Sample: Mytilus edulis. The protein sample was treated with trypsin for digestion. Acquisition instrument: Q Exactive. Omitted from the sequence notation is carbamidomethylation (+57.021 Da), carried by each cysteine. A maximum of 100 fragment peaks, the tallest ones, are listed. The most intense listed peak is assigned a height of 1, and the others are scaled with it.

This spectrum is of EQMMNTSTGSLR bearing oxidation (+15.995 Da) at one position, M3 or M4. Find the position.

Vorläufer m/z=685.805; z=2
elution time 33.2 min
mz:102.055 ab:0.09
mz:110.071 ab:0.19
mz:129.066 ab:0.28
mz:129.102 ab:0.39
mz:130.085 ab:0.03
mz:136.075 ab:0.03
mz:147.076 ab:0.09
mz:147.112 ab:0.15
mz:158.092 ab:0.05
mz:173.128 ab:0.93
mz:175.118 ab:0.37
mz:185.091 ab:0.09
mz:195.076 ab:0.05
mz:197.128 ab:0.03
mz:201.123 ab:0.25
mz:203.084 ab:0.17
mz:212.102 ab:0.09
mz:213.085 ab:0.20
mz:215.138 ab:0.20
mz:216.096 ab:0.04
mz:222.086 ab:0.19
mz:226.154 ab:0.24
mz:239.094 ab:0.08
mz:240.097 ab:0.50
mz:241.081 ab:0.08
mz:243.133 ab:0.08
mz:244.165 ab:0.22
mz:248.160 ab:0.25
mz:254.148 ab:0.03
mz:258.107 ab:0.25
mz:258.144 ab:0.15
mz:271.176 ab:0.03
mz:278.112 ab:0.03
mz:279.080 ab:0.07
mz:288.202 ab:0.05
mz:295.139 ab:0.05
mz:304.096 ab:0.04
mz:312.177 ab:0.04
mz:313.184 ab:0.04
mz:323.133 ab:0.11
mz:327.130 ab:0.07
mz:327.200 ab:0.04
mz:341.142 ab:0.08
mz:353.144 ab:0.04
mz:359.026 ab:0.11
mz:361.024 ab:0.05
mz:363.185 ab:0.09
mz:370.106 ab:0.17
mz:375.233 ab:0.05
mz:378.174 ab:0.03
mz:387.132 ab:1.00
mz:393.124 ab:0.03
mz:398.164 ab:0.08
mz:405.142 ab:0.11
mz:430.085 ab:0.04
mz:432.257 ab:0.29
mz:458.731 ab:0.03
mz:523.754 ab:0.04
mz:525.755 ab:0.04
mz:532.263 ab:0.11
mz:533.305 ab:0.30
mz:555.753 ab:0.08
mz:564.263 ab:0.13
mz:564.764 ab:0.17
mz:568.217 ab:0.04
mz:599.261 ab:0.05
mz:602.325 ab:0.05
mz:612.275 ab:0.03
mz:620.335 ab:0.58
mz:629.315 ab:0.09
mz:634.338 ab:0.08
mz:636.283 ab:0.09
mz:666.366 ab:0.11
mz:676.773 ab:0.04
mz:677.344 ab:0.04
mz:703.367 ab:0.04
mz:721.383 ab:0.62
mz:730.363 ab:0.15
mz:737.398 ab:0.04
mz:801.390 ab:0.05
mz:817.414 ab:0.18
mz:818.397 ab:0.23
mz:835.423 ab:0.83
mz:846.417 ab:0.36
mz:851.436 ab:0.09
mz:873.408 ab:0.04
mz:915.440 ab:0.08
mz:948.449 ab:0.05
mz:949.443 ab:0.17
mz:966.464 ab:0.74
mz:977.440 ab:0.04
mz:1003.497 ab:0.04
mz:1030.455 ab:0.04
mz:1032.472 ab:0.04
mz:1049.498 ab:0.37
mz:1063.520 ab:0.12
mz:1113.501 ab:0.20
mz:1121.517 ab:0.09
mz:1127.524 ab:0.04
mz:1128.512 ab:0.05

On the basis of b3+ at 405.142 and y9+ at 966.464, the site that fits is M3, not M4. The location is M3: EQM(ox)MNTSTGSLR.

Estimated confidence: near certain
Annotation: 102.055 [a1+]; 158.092 [y1-NH3+]; 173.128 [internal SL-CO]; 175.118 [y1+]; 201.123 [internal SL]; 216.096 [internal NT]; 240.097 [b2-H2O+]; 241.081 [b2-NH3+]; 258.107 [b2+]; 258.144 [internal GSL]; 271.176 [y2-NH3+]; 279.080 [internal M(ox)M]; 288.202 [y2+]; 341.142 [b3-CH4SO+]; 375.233 [y3+]; 387.132 [b3-H2O+]; 393.124 [internal M(ox)MN]; 405.142 [b3+]; 432.257 [y4+]; 533.305 [y5+]; 602.325 [y6-H2O+]; 612.275 [y11-H2O++]; 620.335 [y6+]; 703.367 [y7-H2O+]; 721.383 [y7+]; 817.414 [y8-H2O+]; 818.397 [y8-NH3+]; 835.423 [y8+]; 948.449 [y9-H2O+]; 949.443 [y9-NH3+]; 966.464 [y9+]; 1049.498 [y10-CH4SO+]; 1113.501 [y10+]